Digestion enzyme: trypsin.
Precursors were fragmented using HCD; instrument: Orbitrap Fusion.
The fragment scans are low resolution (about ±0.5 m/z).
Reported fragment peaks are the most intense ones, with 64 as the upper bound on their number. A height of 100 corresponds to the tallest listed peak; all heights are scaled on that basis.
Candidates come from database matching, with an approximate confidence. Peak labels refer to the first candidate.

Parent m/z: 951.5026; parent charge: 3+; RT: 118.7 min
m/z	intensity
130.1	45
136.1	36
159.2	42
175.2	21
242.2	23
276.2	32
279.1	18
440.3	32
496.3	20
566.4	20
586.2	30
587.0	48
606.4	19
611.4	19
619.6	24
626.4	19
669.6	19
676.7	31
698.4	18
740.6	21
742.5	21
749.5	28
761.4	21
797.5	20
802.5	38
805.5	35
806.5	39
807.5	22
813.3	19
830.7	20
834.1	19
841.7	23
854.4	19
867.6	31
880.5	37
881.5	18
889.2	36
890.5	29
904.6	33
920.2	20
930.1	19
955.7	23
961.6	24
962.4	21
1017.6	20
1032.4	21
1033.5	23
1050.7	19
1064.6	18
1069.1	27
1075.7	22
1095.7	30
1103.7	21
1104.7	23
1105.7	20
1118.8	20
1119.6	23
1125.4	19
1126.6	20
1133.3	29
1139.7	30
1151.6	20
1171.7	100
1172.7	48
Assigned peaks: y1 +R 175.2, y2 +T 276.2, y6 761.4, y7 +E 890.5, y8 +A 961.6, y10 +PL 1171.7, b7 698.4, b12 1139.7, b14 2+ +VL 676.7, b16 2+ +AG 740.6, b18 2+ +TT 841.7, y14-H2O 2+ 742.5, y21-H2O 2+ 1069.1, y22-H2O 2+ 1119.6, y10 isotope 1172.7
Assignment: LLAGLETPTAGDVLAGTTPLAEIQEDTR (90%)
Mods: none
Molecular formula: C123H206N32O45
Intensity explained: 28%
Cleavages seen: 10 of 27
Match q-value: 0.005
Precursor neutral mass: 2851.486 Da
Order taken from the database: L1-T7, P8-D12, V13-L14, A15-G16, P19-L20, I23-D26